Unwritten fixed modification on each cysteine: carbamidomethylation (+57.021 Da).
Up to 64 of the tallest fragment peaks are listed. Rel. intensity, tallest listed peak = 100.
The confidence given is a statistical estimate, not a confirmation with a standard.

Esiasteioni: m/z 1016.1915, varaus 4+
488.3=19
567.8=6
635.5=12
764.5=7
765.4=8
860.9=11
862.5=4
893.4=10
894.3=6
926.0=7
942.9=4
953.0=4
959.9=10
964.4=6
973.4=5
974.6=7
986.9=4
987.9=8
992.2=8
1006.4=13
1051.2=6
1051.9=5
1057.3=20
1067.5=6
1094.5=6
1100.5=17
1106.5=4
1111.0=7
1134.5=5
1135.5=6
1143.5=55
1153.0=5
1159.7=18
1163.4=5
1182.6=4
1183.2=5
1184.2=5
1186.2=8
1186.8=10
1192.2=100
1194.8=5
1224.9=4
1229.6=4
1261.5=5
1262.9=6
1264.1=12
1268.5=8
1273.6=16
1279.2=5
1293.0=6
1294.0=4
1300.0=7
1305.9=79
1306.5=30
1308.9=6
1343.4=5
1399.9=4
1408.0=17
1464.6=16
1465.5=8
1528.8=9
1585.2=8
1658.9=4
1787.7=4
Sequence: NASTSFQELEDKKELS[+79.9663]EES[+79.9663]EDEELQLEEFPMLK
Confidence: long shot, 30%
Lower-ranked matches: NASTS[+79.9663]FQELEDKKELSEES[+79.9663]EDEELQLEEFPMLK [long shot, 20%]; NAS[+79.9663]TSFQELEDKKELSEES[+79.9663]EDEELQLEEFPMLK [long shot, 20%]; NAST[+79.9663]SFQELEDKKELSEES[+79.9663]EDEELQLEEFPMLK [long shot, 10%]
Ion assignments (best match): 488.3 = y4; 567.8 = y9++; 635.5 = y5; 764.5 = y6; 860.9 = b15++; 893.4 = y7; 894.3 = y7 M+1; 959.9 = b17-H3PO4++; 974.6 = y16-H3PO4++; 1006.4 = y8; 1057.3 = b26+++; 1100.5 = b27+++; 1134.5 = y9; 1143.5 = b28+++; 1159.7 = b29-H3PO4+++; 1192.2 = b29+++ or b30-H3PO4+++; 1229.6 = y10-H2O; 1264.1 = y30+++; 1273.6 = b32-H3PO4+++; 1279.2 = b21++; 1305.9 = b32+++; 1408.0 = b23++; 1464.6 = b24++; 1528.8 = b25++; 1585.2 = b26++

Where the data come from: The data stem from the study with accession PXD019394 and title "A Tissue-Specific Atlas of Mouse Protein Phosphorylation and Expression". The sample was prepared from Mus musculus. The sample: run type: fraction series; material: testis; extract: phosphopeptides, SCX-IMAC enrichment; fraction: 9. For digestion, trypsin was used. For these measurements the instrument was LTQ Orbitrap and fragmentation was done by CID. MS2 resolution: low (0.5 m/z tolerance).